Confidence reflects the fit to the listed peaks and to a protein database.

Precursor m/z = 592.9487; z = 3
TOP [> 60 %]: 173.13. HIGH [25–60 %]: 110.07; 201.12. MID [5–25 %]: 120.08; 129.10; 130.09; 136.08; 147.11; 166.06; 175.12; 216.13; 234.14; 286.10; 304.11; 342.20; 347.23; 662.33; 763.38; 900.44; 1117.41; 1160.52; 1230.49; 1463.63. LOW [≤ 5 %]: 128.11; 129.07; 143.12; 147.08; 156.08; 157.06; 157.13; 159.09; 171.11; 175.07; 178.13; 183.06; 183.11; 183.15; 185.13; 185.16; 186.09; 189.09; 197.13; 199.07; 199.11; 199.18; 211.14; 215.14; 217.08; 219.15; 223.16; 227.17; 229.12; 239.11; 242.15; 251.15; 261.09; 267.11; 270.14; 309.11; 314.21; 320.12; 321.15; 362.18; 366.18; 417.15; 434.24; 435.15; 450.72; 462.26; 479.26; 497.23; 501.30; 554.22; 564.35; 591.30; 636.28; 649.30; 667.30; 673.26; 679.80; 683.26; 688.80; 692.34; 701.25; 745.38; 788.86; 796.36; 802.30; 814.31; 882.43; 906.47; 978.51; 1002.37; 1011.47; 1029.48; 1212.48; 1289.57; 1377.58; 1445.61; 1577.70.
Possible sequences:
1) SLISSEMEHTAEDISK | 99%
Modified residues: none
Precursor error: -0.3 ppm
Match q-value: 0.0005
Precursor neutral mass: 1775.824 Da
Ion assignments: 173.13 [a2] | 201.12 [b2] | 110.07 [immonium H] | 234.14 [y2] | 129.10 [y1-H2O] | 147.11 [y1] | 1463.63 [y13] | 130.09 [y1-NH3] | 900.44 [y8] | 763.38 [y7] | 347.23 [y3] | 304.11 [internal SSE] | 286.10 [internal SSE-H2O] | 216.13 [y2-H2O] | 1160.52 [y10] | 662.33 [y6] | 882.43 [y8-H2O] | 1445.61 [y13-H2O] | 199.18 [internal LI-CO] | 217.08 [internal SE] | 462.26 [y4] | 261.09 [internal EM] | 1029.48 [y9] | 688.80 [y12²⁺] | 175.07 [internal SS] | 229.12 [internal DI] | 183.11 [b2-H2O] | 157.06 [internal SS-H2O] | 1011.47 [y9-H2O] | 314.21 [b3] | 450.72 [y8²⁺] | 239.11 [internal HT] | 147.08 [internal SS-CO] | 591.30 [y5] | 745.38 [y7-H2O] | 227.17 [internal LI] | 679.80 [y12-H2O²⁺] | 199.07 [internal SE-H2O] | 189.09 [internal SE-CO] | 788.86 [y14²⁺] | 636.28 [y11-H2O²⁺] | 435.15 [internal SSEM] | 1289.57 [y11]

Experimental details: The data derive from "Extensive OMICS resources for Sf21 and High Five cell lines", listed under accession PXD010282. Species listed for the study: Spodoptera frugiperda and Trichoplusia ni. Conditions of this sample: strain: Sf21; material: cells; extract: tryptic peptides, high pH reversed-phase prefractionated; method: MaxQuant Andromeda peak list, HCD FTMS. Enzyme used for proteolysis: trypsin. Fragment m/z values are singly charged equivalents where a charge could be assigned, and as recorded otherwise.